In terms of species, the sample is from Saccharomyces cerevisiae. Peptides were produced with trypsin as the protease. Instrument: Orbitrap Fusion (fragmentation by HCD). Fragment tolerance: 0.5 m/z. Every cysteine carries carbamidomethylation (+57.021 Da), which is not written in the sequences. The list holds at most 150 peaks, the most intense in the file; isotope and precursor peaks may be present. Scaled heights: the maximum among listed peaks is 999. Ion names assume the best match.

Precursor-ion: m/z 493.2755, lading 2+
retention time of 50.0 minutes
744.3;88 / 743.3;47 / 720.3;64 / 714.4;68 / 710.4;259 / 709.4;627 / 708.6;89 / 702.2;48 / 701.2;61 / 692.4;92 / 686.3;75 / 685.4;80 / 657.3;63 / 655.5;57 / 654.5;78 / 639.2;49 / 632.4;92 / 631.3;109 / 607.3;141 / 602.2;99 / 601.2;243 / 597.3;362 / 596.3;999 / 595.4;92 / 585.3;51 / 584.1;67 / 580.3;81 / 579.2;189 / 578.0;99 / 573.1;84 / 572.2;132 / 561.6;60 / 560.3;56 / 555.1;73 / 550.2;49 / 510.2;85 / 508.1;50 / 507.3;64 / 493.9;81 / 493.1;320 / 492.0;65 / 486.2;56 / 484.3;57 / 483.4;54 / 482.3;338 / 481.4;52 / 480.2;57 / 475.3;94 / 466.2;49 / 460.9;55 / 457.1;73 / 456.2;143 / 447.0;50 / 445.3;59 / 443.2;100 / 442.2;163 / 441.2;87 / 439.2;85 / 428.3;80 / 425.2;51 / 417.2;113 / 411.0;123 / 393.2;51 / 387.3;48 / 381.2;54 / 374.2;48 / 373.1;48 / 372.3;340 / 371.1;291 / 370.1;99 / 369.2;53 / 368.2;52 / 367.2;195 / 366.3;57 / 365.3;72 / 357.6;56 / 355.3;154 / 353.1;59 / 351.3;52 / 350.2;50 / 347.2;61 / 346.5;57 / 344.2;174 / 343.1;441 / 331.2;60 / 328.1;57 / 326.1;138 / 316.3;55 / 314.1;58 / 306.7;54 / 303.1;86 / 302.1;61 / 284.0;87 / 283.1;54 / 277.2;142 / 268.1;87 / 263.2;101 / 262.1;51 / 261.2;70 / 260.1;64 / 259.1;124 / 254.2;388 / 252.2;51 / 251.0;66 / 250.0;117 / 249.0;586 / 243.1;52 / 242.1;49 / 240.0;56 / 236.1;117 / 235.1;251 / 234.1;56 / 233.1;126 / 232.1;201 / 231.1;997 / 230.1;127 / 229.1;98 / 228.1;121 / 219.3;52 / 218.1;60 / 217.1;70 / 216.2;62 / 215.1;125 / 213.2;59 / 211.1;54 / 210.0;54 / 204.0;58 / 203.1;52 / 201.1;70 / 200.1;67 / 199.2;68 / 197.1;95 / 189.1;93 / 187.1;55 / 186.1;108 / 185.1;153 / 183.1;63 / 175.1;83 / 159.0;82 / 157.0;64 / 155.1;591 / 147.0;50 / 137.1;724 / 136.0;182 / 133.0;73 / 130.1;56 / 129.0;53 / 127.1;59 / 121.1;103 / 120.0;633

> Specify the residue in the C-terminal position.
Lysine, i.e. K.

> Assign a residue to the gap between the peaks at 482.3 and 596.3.
The match is asparagine (N): gap 114.0, residue mass 114.0.

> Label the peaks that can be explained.
y1 155.1
y2 254.2
y3 367.2
y4 482.3
y5 596.3
y6 709.4
y6^2 355.3
b2 277.2
y1-H2O 137.1
y3-NH3 350.2
y6-NH3 692.4
b2-H2O 259.1
b4-H2O 486.2
b5-H2O 601.2
a2 249.0
imm. F 120.0
y3 M+1 368.2
y4 M+1 483.4
y5 M+1 597.3
y6 M+1 710.4

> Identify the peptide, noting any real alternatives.
  EFLNDLVK[+8.0142] - firm, 99%